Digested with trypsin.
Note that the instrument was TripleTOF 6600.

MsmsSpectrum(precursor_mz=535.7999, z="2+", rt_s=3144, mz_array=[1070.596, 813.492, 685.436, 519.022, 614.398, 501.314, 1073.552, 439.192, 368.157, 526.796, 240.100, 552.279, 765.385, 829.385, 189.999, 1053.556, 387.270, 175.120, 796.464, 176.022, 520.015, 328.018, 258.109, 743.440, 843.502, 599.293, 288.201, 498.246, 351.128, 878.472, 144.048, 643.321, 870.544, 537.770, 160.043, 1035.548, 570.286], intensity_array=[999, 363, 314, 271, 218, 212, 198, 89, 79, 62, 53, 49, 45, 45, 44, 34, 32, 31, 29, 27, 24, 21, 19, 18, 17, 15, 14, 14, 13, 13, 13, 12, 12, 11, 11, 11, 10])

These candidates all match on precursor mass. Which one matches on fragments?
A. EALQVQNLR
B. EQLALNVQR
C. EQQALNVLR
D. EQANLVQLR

Choice C, EQQALNVLR. Match counts for b and y ions: 2 for A, 3 for B, 9 for C and 4 for D.

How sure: 99%
Matched peaks: 175.120 is y1, 240.100 is b2-18, 258.109 is b2, 288.201 is y2, 368.157 is b3-18, 387.270 is y3, 439.192 is b4-18, 501.314 is y4, 526.796 is prec-18^2, 552.279 is b5-18, 570.286 is b5, 614.398 is y5, 685.436 is y6, 765.385 is b7-18, 796.464 is y7-17, 813.492 is y7, 878.472 is b8-18, 1070.596 is prec